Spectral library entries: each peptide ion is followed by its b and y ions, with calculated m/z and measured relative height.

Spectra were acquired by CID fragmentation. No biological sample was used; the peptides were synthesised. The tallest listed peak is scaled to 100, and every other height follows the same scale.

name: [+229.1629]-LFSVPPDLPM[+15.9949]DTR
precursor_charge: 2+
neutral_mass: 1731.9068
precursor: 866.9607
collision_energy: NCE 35
- 676.42=100.00 <b(4)>
- 985.56=89.01 <b(7)>
- 1057.50=83.98 <y(9)>
- 748.37=81.01 <y(6)>
- 577.35=43.99 <b(3)>
- 276.17=18.01 <y(2)>
- 490.32=14.00 <b(2)>
- 1457.75=14.00 <b(11)>
- 343.25=13.00 <b(1)>
- 1098.64=10.00 <b(8)>
- 1390.67=10.00 <y(12)>
- 578.79=9.00 <y(10)^2>
- 1243.60=7.00 <y(11)>
- 635.28=6.00 <y(5)>
- 1156.57=6.00 <y(10)>
- 773.48=4.00 <b(5)>
- 960.45=3.00 <y(8)>
- 391.19=1.00 <y(3)>
- 529.25=1.00 <y(9)^2>
- 1558.80=1.00 <b(12)>

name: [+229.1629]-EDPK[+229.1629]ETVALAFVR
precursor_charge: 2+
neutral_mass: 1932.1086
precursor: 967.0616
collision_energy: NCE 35
- 730.45=100.00 <y(11)^2>
- 1459.88=23.00 <y(11)>
- 474.24=16.00 <b(2)>
- 787.96=7.00 <y(12)^2>
- 756.94=6.00 <b(10)^2>
- 721.42=4.00 <b(9)^2>
- 880.01=4.00 <b(12)^2>
- 830.47=3.00 <b(11)^2>
- 876.53=3.00 <y(8)>
- 1057.59=3.00 <b(5)>
- 1574.91=3.00 <y(12)>
- 359.21=2.00 <b(1)>
- 676.41=2.00 <y(6)>
- 775.48=2.00 <y(7)>
- 1759.00=2.00 <b(12)>
- 605.38=1.00 <y(5)>
- 629.36=1.00 <b(7)^2>
- 664.88=1.00 <b(8)^2>
- 1005.57=1.00 <y(9)>
- 1257.71=1.00 <b(7)>

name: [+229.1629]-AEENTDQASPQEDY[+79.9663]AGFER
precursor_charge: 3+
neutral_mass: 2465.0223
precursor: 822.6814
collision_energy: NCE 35
- 646.25=100.00 <y(10)^2>
- 689.77=71.00 <y(11)^2>
- 1175.54=58.98 <b(9)>
- 1088.51=34.01 <b(8)>
- 1291.50=18.99 <y(10)>
- 774.38=16.00 <b(5)>
- 579.29=15.00 <y(5)>
- 1017.47=13.00 <b(7)>
- 725.29=11.00 <y(12)^2>
- 889.41=11.00 <b(6)>
- 937.35=10.00 <y(7)>
- 508.25=9.00 <y(4)>
- 789.32=7.00 <y(13)^2>
- 673.34=6.00 <b(4)>
- 1066.39=6.00 <y(8)>
- 1018.90=5.00 <y(17)^2>
- 1378.53=5.00 <y(11)>
- 304.16=4.00 <y(2)>
- 430.25=3.00 <b(2)>
- 451.23=3.00 <y(3)>
- 559.29=3.00 <b(3)>
- 846.83=3.00 <y(14)^2>
- 597.73=2.00 <y(9)^2>
- 1083.42=2.00 <y(18)^2>
- 1194.45=2.00 <y(9)>
- 533.70=1.00 <y(8)^2>
- 897.35=1.00 <y(15)^2>
- 1400.65=1.00 <b(11)>

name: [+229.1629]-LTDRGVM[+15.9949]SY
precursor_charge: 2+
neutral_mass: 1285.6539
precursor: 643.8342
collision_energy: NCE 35
- 553.30=100.00 <b(8)^2>
- 559.33=99.02 <b(3)>
- 422.19=87.01 <y(7)^2>
- 728.34=62.01 <y(6)>
- 509.78=25.00 <b(7)^2>
- 944.41=17.00 <y(8)>
- 436.26=15.00 <b(6)^2>
- 343.25=13.00 <b(1)>
- 358.22=11.00 <b(4)^2>
- 269.11=10.00 <y(2)>
- 715.43=9.00 <b(4)>
- 871.52=7.00 <b(6)>
- 416.15=6.00 <y(3)>
- 444.30=6.00 <b(2)>
- 843.37=6.00 <y(7)>
- 1018.56=3.00 <b(7)>
- 515.22=2.00 <y(4)>
- 572.24=2.00 <y(5)>
- 1105.59=2.00 <b(8)>
- 182.08=1.00 <y(1)>

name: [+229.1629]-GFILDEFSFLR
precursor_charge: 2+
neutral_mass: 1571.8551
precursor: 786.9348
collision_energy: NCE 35
- 798.41=100.00 <y(6)>
- 775.46=93.02 <b(5)>
- 669.37=46.00 <y(5)>
- 904.50=45.00 <b(6)>
- 1026.53=31.01 <y(8)>
- 547.34=28.00 <b(3)>
- 434.26=25.00 <b(2)>
- 660.43=23.00 <b(4)>
- 1139.61=21.00 <y(9)>
- 913.44=18.99 <y(7)>
- 1138.60=15.00 <b(8)>
- 1051.57=14.00 <b(7)>
- 1398.75=13.00 <b(10)>
- 1285.67=11.00 <b(9)>
- 1286.68=10.00 <y(10)>
- 287.19=8.00 <b(1)>
- 435.27=4.00 <y(3)>
- 522.30=4.00 <y(4)>
- 288.20=2.00 <y(2)>

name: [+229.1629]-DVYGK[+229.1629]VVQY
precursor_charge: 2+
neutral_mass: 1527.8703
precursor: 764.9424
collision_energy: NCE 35
- 674.41=100.00 <b(8)^2>
- 610.38=52.00 <b(7)^2>
- 560.84=36.01 <b(6)^2>
- 511.31=27.00 <b(5)^2>
- 345.20=18.01 <b(1)>
- 1085.62=14.00 <y(7)>
- 922.56=12.00 <y(6)>
- 444.27=10.00 <b(2)>
- 1184.69=10.00 <y(8)>
- 607.33=8.00 <b(3)>
- 1219.75=6.00 <b(7)>
- 1120.68=5.00 <b(6)>
- 865.53=4.00 <y(5)>
- 1021.61=4.00 <b(5)>
- 664.35=3.00 <b(4)>

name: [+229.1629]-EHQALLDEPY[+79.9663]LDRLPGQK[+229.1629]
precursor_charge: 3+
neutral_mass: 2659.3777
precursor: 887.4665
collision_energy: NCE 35
- 1036.56=100.00 <b(7)>
- 748.40=66.02 <y(10)^2>
- 658.41=60.01 <y(4)>
- 464.30=38.99 <y(6)^2>
- 1002.00=31.01 <b(14)^2>
- 1165.61=30.00 <b(8)>
- 870.43=21.00 <y(12)^2>
- 808.45=18.99 <b(5)>
- 699.87=16.00 <y(9)^2>
- 921.54=15.00 <b(6)>
- 927.59=15.00 <y(6)>
- 624.33=14.00 <b(3)>
- 771.49=14.00 <y(5)>
- 1019.03=14.00 <y(15)^2>
- 1151.59=14.00 <y(17)^2>
- 376.28=13.00 <y(1)>
- 695.37=13.00 <b(4)>
- 983.52=12.00 <y(14)^2>
- 812.92=11.00 <y(11)^2>
- 867.40=11.00 <b(12)^2>
- 359.21=9.00 <b(1)>
- 496.27=8.00 <b(2)>
- 809.89=8.00 <b(11)^2>
- 926.97=8.00 <y(13)^2>
- 1143.06=8.00 <b(17)^2>
- 504.33=7.00 <y(2)>
- 945.45=7.00 <b(13)^2>
- 561.36=5.00 <y(3)>
- 578.36=5.00 <y(8)^2>
- 1733.80=5.00 <b(12)>
- 521.81=4.00 <y(7)^2>
- 1079.03=4.00 <b(16)^2>
- 312.67=3.00 <b(3)^2>
- 1042.62=3.00 <y(7)>
- 1398.73=3.00 <y(9)>
- 1618.77=3.00 <b(11)>
- 329.71=2.00 <y(4)^2>
- 348.19=2.00 <b(4)^2>
- 404.73=2.00 <b(5)^2>
- 753.35=2.00 <b(10)^2>
- 1050.52=2.00 <b(15)^2>
- 1155.70=2.00 <y(8)>
- 1495.79=2.00 <y(10)>
- 386.25=1.00 <y(5)^2>
- 518.78=1.00 <b(7)^2>
- 583.31=1.00 <b(8)^2>
- 631.83=1.00 <b(9)^2>

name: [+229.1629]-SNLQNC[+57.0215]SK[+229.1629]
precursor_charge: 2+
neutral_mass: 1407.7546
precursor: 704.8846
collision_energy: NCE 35
- 672.39=100.00 <b(4)>
- 737.38=71.88 <y(4)>
- 376.28=55.22 <y(1)>
- 978.52=51.03 <y(6)>
- 865.44=41.67 <y(5)>
- 431.25=40.62 <b(2)>
- 1092.57=38.55 <y(7)>
- 544.33=33.33 <b(3)>
- 623.34=30.20 <y(3)>
- 786.43=30.20 <b(5)>
- 463.31=26.05 <y(2)>
- 946.46=26.05 <b(6)>
- 317.20=14.59 <b(1)>
- 1033.49=12.50 <b(7)>
- 546.79=6.25 <y(7)^2>
- 433.22=4.17 <y(5)^2>

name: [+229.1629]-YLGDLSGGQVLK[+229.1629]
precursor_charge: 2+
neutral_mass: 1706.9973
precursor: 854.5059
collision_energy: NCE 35
- 678.37=100.00 <b(4)>
- 1030.65=74.02 <y(8)>
- 917.56=28.00 <y(7)>
- 1202.69=28.00 <y(10)>
- 376.28=25.00 <y(1)>
- 393.23=22.00 <b(1)>
- 830.53=22.00 <y(6)>
- 1315.78=21.00 <y(11)>
- 1332.74=21.00 <b(11)>
- 489.36=20.00 <y(2)>
- 791.45=20.00 <b(5)>
- 1219.65=18.99 <b(10)>
- 506.32=16.00 <b(2)>
- 1120.58=14.00 <b(9)>
- 878.48=12.00 <b(6)>
- 773.51=11.00 <y(5)>
- 588.43=9.00 <y(3)>
- 935.50=7.00 <b(7)>
- 1145.67=7.00 <y(9)>
- 563.34=6.00 <b(3)>
- 992.53=5.00 <b(8)>
- 716.49=3.00 <y(4)>
- 601.85=1.00 <y(10)^2>

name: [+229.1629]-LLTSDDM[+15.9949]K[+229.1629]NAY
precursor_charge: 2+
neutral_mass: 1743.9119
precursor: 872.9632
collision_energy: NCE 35
- 759.45=100.00 <b(5)>
- 782.43=69.58 <b(10)^2>
- 746.91=45.65 <b(9)^2>
- 986.48=39.14 <y(6)>
- 343.25=36.96 <b(1)>
- 456.34=36.96 <b(2)>
- 557.39=28.27 <b(3)>
- 1289.59=28.27 <y(9)>
- 689.89=19.57 <b(8)^2>
- 1402.67=19.57 <y(10)>
- 1188.54=17.40 <y(8)>
- 644.42=10.87 <b(4)>
- 724.42=10.87 <y(4)>
- 701.84=6.52 <y(10)^2>
- 1101.51=6.52 <y(7)>
- 645.30=4.35 <y(9)^2>
- 874.47=4.35 <b(6)>
- 1021.51=4.35 <b(7)>

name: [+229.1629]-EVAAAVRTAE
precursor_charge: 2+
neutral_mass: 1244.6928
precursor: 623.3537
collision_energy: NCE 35
- 549.83=100.00 <b(9)^2>
- 887.49=56.01 <y(9)>
- 671.39=54.98 <b(5)>
- 600.36=50.00 <b(4)>
- 463.78=45.00 <b(7)^2>
- 788.43=42.99 <y(8)>
- 359.21=41.99 <b(1)>
- 770.46=34.01 <b(6)>
- 514.31=25.00 <b(8)^2>
- 529.32=25.00 <b(3)>
- 458.28=24.00 <b(2)>
- 717.39=20.00 <y(7)>
- 575.31=10.00 <y(5)>
- 646.35=8.00 <y(6)>
- 476.25=7.00 <y(4)>
- 1098.65=4.00 <b(9)>
- 219.10=2.00 <y(2)>
- 320.15=2.00 <y(3)>
- 926.56=1.00 <b(7)>

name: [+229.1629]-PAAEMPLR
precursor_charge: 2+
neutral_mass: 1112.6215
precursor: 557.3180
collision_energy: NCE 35
- 598.34=100.00 <b(4)>
- 516.30=93.02 <y(4)>
- 729.38=64.01 <b(5)>
- 939.52=29.00 <b(7)>
- 469.30=18.01 <b(3)>
- 175.12=13.00 <y(1)>
- 398.26=12.00 <b(2)>
- 716.38=12.00 <y(6)>
- 787.41=10.00 <y(7)>
- 385.26=8.00 <y(3)>
- 645.34=7.00 <y(5)>
- 826.43=6.00 <b(6)>
- 288.20=1.00 <y(2)>